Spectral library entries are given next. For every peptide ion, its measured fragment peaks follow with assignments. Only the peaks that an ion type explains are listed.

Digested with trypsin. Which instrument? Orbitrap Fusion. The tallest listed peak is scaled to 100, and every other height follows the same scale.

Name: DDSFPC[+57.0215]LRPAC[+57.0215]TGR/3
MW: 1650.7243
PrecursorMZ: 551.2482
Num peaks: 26
120.081 24 immonium F
158.092 2 y1-NH3
175.118 8 y1
203.066 17 a2
230.095 4 int(PC[+57.0215]-CO)
231.061 27 b2
258.090 8 int(PC[+57.0215])
290.096 3 a3
300.081 20 b3-H2O
318.093 8 b3
409.206 3 y7^2
465.749 4 y8^2
527.277 4 int(PC[+57.0215]LR)
545.764 23 y9^2
585.778 16 y10-NH3^2
594.291 100 y10^2
661.305 31 y6
667.825 9 y11^2
695.361 2 int(PC[+57.0215]LRPA)
711.339 13 y12^2
711.844 15 y12^2 13C
800.384 7 y7-NH3
913.469 3 y8-NH3
914.472 3 y8-NH3 13C
1073.492 10 y9-NH3
1170.552 2 y10-NH3
Confidence: 99%

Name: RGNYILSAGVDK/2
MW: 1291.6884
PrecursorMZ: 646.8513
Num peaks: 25
129.102 67 y1-H2O
130.086 34 y1-NH3
136.075 9 immonium Y
147.113 49 y1
216.097 6 int(SAG)
244.129 8 y2-H2O
262.139 79 y2
361.208 8 y3
418.230 20 y4
489.265 6 y5
491.234 9 b4
576.326 10 a5
587.290 8 b5-NH3
604.318 33 b5
689.407 27 a6
717.404 23 b6
776.443 7 a7
786.427 11 b7-H2O
804.436 20 b7
904.494 20 a9
915.461 6 b9-NH3
932.493 88 b9
1003.566 100 a10
1031.556 25 b10
1146.592 36 b11
Confidence: 99%

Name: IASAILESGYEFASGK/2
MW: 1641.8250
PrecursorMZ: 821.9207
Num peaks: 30
120.081 11 immonium F
129.102 62 y1-H2O
130.086 10 y1-NH3
136.076 56 immonium Y
147.113 17 y1
157.133 62 a2
159.076 19 int(AS)
185.128 100 b2
187.107 11 y2-NH3
199.180 15 int(IL-CO)
212.103 52 int(ASA-H2O)
227.176 13 int(IL)
230.114 13 int(ASA)
254.149 85 b3-H2O
272.160 82 b3
291.166 60 y3
315.202 53 a4
325.186 88 b4-H2O
330.168 11 int(LES)
343.197 76 b4
362.203 57 y4
385.244 16 int(SAIL)
428.285 24 a5
456.281 14 b5
509.271 50 y5
638.315 13 y6
858.398 47 y8
945.430 75 y9
1074.470 54 y10
1187.554 60 y11
Confidence: 99%

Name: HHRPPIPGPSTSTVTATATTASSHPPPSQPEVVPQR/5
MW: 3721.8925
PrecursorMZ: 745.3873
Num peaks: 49
145.097 10 int(TA-CO)
155.081 8 int(PG)
173.092 12 int(TA)
175.119 13 y1
185.092 6 int(PS)
195.112 6 int(PP)
199.108 13 int(PE-CO)
226.119 9 int(QP)
227.103 22 int(PE)
256.129 19 b4-NH3^2
275.125 21 b2
294.167 6 int(HR)
326.171 13 int(PEV)
379.196 6 int(PPPS)
383.203 17 y3-NH3
400.230 42 y3
410.201 9 int(PPSQ)
412.735 29 y7^2
431.226 16 b3
499.297 27 y4
507.255 17 int(PPPSQ)
522.611 13 b15^3
538.791 6 b10^2
589.315 11 b11^2
598.366 51 y5
608.821 6 y11-NH3^2
617.331 18 y11^2
623.826 17 b12-H2O^2
632.828 12 b12^2
665.856 31 y12^2
674.348 54 b13-H2O^2
683.354 33 b13^2
710.421 16 a6
723.883 19 b14-H2O^2
727.412 24 y6
732.888 29 b14^2
738.415 34 b6
774.407 27 b15-H2O^2
783.410 15 b15^2
809.927 9 b16-H2O^2
818.929 16 b16^2
824.461 100 y7
860.448 15 b17-H2O^2
892.491 6 b8
957.983 6 y18^2
1136.604 12 y10
1233.656 20 y11
1313.687 8 y12-NH3
1330.710 39 y12
Confidence: 99%

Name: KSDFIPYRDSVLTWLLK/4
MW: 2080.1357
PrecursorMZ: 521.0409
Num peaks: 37
120.081 59 immonium F
129.102 65 y1-H2O
130.086 23 y1-NH3
147.113 48 y1
159.092 65 immonium W
175.071 11 int(SD-CO)
203.066 15 int(SD)
216.134 9 b2
242.186 13 y2-H2O
260.139 14 int(TW-CO)
260.197 58 y2
272.175 13 int(WL-CO)
288.134 36 int(TW)
300.170 18 int(WL)
313.150 11 b3-H2O
331.161 23 b3
350.134 21 int(SDF)
373.280 41 y3
383.207 8 int(LTW-H2O)
401.218 29 int(LTW)
450.234 14 a4
460.218 24 b4-H2O
478.229 100 b4
532.250 8 int(PYRD)
559.360 32 y4
563.319 13 a5
591.312 23 b5
596.294 8 b10-H2O^2
605.298 32 b10^2
619.283 22 int(PYRDS)
654.833 26 b11^2
660.408 59 y5
697.391 11 y11^2
718.352 43 int(PYRDSV)
736.916 19 y12-H2O^2
745.922 90 y12^2
773.491 21 y6
Confidence: 99%

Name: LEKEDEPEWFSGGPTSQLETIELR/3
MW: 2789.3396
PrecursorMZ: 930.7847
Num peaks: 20
120.080 40 immonium F
159.091 47 immonium W
175.119 32 y1
215.139 23 a2
288.203 40 y2
417.246 34 y3
502.213 40 int(EKED)
631.376 63 y5
643.851 35 y11^2
744.342 42 b6
760.420 84 y6
873.503 100 y7
970.436 41 b8
1001.566 40 y8
1088.593 72 y9
1156.513 28 b9
1189.642 19 y10
1286.696 46 y11
1400.739 27 y13
1487.766 34 y14
Confidence: 99%